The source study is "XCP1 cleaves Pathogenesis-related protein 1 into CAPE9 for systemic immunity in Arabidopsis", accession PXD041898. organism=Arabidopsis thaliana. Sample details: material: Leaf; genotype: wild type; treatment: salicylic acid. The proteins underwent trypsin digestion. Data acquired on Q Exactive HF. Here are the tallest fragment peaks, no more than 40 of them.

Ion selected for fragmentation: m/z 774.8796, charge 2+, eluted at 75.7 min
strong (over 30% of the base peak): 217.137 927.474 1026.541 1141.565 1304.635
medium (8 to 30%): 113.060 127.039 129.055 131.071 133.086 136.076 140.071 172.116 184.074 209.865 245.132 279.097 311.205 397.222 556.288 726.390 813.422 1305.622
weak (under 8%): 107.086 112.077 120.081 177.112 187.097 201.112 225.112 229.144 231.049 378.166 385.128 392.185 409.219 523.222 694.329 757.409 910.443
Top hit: MIYDVNSGLFRSF (99%)
PTMs: none; Elemental formula: C71H105N17O20S; Calculated mass: 1547.7442 Da; Mass error: +0.3 ppm; From protein: Wound-induced basic protein (At3g07230, A0A654F4Y0); Specificity: one end was not made by the enzyme
Identified fragments: 120.081 -> imm F, 136.076 -> imm Y, 217.137 -> a(2), 245.132 -> b(2), 279.097 -> int. YD, 378.166 -> int. YDV, 392.185 -> int. IYD, 409.219 -> y(3), 523.222 -> b(4), 556.288 -> y(4), 726.390 -> y(6), 813.422 -> y(7), 910.443 -> y(8)-NH3, 927.474 -> y(8), 1026.541 -> y(9), 1141.565 -> y(10), 1304.635 -> y(11)